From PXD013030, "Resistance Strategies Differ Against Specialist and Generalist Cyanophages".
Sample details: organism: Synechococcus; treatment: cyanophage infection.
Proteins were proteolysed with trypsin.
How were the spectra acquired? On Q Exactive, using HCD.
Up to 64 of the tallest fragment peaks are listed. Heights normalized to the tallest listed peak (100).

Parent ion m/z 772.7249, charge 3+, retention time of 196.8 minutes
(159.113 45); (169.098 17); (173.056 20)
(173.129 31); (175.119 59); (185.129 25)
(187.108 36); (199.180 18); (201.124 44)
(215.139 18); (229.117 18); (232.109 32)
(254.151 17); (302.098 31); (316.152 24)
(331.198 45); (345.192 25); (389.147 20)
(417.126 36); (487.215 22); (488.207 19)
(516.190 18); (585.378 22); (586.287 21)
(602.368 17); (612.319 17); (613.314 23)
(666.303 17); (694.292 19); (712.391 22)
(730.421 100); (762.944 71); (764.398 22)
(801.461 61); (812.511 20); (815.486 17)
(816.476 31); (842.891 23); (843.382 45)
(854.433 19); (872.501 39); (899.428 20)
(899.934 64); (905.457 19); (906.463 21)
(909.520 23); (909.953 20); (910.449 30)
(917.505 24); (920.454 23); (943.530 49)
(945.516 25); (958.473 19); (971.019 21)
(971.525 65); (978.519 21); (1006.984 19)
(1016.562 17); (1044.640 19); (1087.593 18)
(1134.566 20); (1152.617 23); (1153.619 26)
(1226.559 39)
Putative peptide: VEAGAGAGAGIGDEAFAAAGAQLVSR [0.90]
Modified residues: none; Molecular formula: C98H158N30O35; Calculated monoisotopic mass: 2315.1506 Da; Intensity explained: 26%; Bond coverage: 9 of 25; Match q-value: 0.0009; Order not shown by the fragments: V1-E2, A3-I11, G12-A15, G20-A21, Q22-S25
Fragment assignments: 175.119 is y1 | 201.124 is a2 | 229.117 is b2 | 302.098 is int. GDE | 602.368 is y5 | 730.421 is y7 | 801.461 is y8 | 854.433 is b11 | 872.501 is y9 | 943.530 is y10 | 1226.559 is b15